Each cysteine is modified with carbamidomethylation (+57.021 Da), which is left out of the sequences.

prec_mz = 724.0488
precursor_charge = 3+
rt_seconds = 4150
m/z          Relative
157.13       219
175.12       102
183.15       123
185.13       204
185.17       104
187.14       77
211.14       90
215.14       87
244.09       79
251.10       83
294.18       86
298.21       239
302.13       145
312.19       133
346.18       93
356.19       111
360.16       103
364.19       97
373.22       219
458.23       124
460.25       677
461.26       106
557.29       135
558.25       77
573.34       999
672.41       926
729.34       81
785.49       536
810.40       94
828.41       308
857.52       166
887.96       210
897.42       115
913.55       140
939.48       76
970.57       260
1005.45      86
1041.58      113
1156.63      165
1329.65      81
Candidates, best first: {"LTDQVDGVSVDAGQLVLSPTR": 0.99}
Elemental formula: C92H156N26O34
Theoretical neutral mass: 2169.1277 Da
Mass error: -1.5 ppm
Share of listed intensity explained: 68%
Bonds covered: 14 of 20
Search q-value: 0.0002
Annotated peaks: 573.34 y5; 672.41 y6; 460.25 y4; 785.49 y7; 828.41 b8; 970.57 y9; 373.22 y3; 1156.63 y11; 302.13 int(SVD); 913.55 y8; 557.29 b5; 458.23 b4; 897.42 b9-H2O; 356.19 y3-NH3; 175.12 y1; 810.40 b8-H2O; 215.14 b2; 729.34 b7; 244.09 int(DQ); 187.14 a2

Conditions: Sample species: Segatella baroniae B14. The proteins had been digested by trypsin. The spectra come from Q Exactive HF, and fragmentation was by HCD.